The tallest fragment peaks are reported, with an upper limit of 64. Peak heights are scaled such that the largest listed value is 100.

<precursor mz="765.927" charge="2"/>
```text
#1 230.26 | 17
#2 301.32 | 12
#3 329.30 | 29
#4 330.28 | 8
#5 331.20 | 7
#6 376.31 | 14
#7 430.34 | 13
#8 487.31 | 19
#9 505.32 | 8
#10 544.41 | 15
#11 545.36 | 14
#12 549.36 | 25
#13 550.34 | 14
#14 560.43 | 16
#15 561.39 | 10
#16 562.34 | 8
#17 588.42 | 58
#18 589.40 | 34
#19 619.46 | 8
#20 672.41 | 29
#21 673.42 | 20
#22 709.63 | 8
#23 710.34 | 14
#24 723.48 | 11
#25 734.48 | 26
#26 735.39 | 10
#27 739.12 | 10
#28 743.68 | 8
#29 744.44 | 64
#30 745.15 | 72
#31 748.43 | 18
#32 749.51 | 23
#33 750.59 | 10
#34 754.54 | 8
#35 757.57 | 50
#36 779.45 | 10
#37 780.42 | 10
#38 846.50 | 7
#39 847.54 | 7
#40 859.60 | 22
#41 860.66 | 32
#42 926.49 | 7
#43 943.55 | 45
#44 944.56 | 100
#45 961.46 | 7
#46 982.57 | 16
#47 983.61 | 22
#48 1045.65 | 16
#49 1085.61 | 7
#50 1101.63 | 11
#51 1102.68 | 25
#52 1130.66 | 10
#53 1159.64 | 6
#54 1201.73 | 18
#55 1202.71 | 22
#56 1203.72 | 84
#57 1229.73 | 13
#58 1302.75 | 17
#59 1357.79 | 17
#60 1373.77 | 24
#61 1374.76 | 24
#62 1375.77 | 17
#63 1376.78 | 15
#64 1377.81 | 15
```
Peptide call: [TMT6plex]-VTGTPPAEFVQR
Confidence in the match: 99%
PTMs: a TMT 6/10/11-plex tag on the N-terminus
Formula: C66[13C]4H112N17[15N]O20
Calculated mass: 1529.8405 Da
Cleavages seen: 7 of 11
Protein: Mitogen-activated protein kinase 12 (MAPK12, P53778)
Taxon: Homo sapiens
Measured neutral mass: 1529.839 Da
Residues whose order the peaks leave open: A7-E8, F9-R12
Peak annotations:
301.32	a1
329.30	b1
430.34	b2
487.31	b3
549.36	y4
560.43	a4
588.42	b4
749.51	y6
750.59	y6 iso1
754.54	a6
846.50	y7
926.49	y8-NH3
943.55	y8
982.57	b8
1101.63	y10
1202.71	y11

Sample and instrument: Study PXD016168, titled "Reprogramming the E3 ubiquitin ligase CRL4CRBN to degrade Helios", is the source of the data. Organism(s): Homo sapiens. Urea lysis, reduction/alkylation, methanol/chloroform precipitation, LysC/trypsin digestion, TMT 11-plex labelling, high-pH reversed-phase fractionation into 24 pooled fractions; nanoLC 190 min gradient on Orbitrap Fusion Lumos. Sample details: run type: fraction series; strain: Jurkat; material: cells; health: T-cell acute lymphoblastic leukemia cell line; time: 4 hours; tmt channels: vehicle (DMSO) x3, ALV1 1 µM, ALV2 1 µM; fraction: 22. Digest: trypsin. MS2 spectra: CID, acquired on Orbitrap Fusion Lumos. Fragment tolerance: 0.5 m/z.